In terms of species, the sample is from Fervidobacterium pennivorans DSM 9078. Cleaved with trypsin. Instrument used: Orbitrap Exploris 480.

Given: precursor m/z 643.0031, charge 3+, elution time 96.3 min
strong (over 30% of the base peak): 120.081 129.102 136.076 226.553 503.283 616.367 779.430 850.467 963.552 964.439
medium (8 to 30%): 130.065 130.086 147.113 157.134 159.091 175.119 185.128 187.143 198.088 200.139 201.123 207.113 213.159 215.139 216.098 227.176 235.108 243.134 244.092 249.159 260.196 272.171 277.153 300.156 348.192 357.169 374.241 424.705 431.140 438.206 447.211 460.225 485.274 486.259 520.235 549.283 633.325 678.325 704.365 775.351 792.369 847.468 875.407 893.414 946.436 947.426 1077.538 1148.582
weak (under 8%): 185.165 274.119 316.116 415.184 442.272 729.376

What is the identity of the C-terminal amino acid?
That is lysine (K).

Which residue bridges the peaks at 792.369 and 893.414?
The gap is 101.045, which matches threonine (T), residue mass 101.048.

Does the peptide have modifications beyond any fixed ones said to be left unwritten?
No, nothing to report.

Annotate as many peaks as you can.
120.081 imm F, 129.102 y1-H2O+, 130.086 y1-NH3+, 136.076 imm Y, 147.113 y1+, 157.134 int. AL-CO, 159.091 imm W, 185.128 int. AL, 198.088 int. NT-H2O, 207.113 int. FS-CO, 215.139 int. LE-CO, 216.098 int. NT, 235.108 int. FS, 243.134 int. LE, 244.092 int. EN, 249.159 int. YL-CO, 260.196 y2+, 274.119 int. SW, 277.153 int. YL, 348.192 int. LAY, 374.241 y3+, 438.206 b7-H2O++, 447.211 b7++, 485.274 y4-H2O+, 486.259 y4-NH3+, 503.283 y4+, 549.283 b4+, 616.367 y5+, 678.325 b5+, 779.430 y6+, 792.369 b6+, 850.467 y7+, 875.407 b7-H2O+, 893.414 b7+, 946.436 b8-H2O+, 947.426 b8-NH3+, 963.552 y8+, 1077.538 b9+, 1148.582 b10+

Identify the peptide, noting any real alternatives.
1) KFSWENTALAYLENIK, very strong

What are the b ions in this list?
b4, b5, b6, b7, b9 and b10.